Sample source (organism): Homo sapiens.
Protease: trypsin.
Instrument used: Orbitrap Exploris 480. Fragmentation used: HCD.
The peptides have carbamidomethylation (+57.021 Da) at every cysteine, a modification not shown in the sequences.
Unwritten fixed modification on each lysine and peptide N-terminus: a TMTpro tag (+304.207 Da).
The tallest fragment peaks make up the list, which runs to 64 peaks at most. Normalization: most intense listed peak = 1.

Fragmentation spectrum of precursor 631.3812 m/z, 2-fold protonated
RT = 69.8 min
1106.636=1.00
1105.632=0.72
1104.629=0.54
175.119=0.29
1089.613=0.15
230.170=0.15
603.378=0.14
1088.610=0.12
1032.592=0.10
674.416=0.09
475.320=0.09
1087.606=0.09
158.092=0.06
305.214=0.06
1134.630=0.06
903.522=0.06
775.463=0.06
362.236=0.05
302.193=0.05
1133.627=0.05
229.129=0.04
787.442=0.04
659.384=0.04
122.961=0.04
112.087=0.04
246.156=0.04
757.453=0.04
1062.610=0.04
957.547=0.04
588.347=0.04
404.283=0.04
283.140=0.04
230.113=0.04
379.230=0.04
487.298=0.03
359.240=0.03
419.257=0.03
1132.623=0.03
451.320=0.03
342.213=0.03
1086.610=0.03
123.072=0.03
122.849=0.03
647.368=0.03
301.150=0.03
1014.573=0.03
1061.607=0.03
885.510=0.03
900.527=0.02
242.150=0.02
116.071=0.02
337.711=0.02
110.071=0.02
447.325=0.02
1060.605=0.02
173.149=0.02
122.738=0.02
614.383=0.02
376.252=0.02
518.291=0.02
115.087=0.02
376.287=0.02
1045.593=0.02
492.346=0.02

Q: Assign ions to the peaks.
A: 175.12: y1 | 246.16: y2 | 359.24: y3 | 487.30: y4 | 588.35: y5 | 659.38: y6 | 787.44: y7 | 900.53: y8 | 362.24: b1 | 475.32: b2 | 603.38: b3 | 674.42: b4 | 775.46: b5 | 903.52: b6 | 158.09: y1-NH3 | 229.13: y2-NH3 | 342.21: y3-NH3 | 757.45: b5-H2O | 885.51: b6-H2O | 447.33: a2 | 283.14: int(QAT-H2O) | 301.15: int(QAT) | 112.09: imm R-NH3 | 305.21: tag ion

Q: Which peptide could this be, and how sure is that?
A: GLQATQLAR
Certainty: almost certain, 99%
Other contenders: none found

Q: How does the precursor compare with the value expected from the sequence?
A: From the calculated m/z, 631.3810, an error of +0.3 ppm follows.